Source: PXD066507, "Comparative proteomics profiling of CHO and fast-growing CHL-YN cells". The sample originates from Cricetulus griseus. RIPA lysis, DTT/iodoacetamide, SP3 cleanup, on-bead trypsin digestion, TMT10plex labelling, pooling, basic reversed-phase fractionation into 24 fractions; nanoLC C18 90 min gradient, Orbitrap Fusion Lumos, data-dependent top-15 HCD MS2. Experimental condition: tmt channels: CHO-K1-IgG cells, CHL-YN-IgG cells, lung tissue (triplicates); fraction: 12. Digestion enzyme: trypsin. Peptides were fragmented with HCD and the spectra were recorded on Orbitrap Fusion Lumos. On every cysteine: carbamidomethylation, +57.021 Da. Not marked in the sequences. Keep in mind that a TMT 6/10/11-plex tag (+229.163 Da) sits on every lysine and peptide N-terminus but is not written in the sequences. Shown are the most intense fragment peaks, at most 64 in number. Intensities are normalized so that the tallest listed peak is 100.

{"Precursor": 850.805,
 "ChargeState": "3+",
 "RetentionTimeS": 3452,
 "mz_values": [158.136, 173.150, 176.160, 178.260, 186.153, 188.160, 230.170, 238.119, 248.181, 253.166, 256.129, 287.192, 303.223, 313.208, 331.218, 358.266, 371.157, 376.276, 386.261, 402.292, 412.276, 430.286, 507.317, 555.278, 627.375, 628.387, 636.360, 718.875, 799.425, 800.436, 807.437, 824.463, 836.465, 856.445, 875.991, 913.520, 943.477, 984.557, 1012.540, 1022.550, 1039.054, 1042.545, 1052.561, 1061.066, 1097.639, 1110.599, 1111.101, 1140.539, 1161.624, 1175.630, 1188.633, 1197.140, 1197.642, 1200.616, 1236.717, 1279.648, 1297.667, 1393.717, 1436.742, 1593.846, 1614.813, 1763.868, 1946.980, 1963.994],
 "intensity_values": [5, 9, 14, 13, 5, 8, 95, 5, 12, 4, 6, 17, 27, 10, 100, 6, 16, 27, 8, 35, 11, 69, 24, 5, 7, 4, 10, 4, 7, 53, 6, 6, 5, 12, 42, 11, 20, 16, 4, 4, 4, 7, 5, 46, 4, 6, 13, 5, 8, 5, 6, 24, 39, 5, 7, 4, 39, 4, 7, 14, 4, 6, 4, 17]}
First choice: TVPTGDLALRPGTVSGYEMK
Chance of being right: 99%
Alternatives: none found
PTMs: only the fixed ones; Molecular formula: C107[13C]8H190N26[15N]2O34S; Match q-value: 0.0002
Peak annotations: 376.28 is y1, 507.32 is y2, 636.36 is y3, 799.43 is y4, 856.45 is y5, 943.48 is y6, 1042.55 is y7, 1200.62 is y9, 1297.67 is y10, 875.99 is y14++, 1012.54 is y17++, 1061.07 is y18++, 1110.60 is y19++, 331.22 is b1, 430.29 is b2, 628.39 is b4, 800.44 is b6, 913.52 is b7, 984.56 is b8, 1097.64 is b9, 627.38 is b10++, 1022.55 is b18++, 358.27 is y1-H2O, 1279.65 is y10-H2O, 1436.74 is y11-NH3, 718.88 is y11-NH3++, 1052.56 is y18-NH3++, 412.28 is b2-H2O, 1236.72 is b10-NH3, 303.22 is a1, 402.29 is a2, 238.12 is int(PTG-H2O), 256.13 is int(PTG), 371.16 is int(PTGD), 555.28 is int(PTGDLA), 230.17 is tag ion, 1111.10 is y19++ M+1